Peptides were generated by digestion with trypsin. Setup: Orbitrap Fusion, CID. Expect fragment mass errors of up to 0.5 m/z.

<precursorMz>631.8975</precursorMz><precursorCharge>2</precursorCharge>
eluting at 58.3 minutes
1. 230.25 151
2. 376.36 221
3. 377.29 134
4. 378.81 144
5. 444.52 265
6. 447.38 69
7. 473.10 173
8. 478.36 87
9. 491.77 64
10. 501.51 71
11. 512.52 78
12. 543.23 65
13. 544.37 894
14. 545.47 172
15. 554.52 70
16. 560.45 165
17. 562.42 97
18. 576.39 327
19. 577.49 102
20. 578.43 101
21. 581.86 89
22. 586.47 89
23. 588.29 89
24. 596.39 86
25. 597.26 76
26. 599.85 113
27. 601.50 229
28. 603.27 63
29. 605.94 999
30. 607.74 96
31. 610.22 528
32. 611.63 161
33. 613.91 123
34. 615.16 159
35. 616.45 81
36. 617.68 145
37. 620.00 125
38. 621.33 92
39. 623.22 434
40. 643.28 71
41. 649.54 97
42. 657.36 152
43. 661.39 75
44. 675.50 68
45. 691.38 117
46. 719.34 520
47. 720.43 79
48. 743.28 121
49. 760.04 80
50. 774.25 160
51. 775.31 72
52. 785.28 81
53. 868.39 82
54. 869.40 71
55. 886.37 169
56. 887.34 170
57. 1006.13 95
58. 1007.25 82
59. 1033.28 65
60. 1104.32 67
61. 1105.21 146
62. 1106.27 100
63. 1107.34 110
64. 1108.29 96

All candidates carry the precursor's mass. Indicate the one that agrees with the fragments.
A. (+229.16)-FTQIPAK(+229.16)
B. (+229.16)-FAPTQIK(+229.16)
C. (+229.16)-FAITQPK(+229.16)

Answer: A, (+229.16)-FTQIPAK(+229.16).

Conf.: 99%
Explained peaks:
y1: 376.36
y2: 447.38
y3: 544.37
y4: 657.36
y5: 785.28
y6: 886.37
b2: 478.36
b3: 605.94
b4: 719.34
b6: 887.34
y6-H2O: 868.39
b3-H2O: 588.29
prec-H2O++: 623.22
y3 isotope: 545.47
b4 isotope: 720.43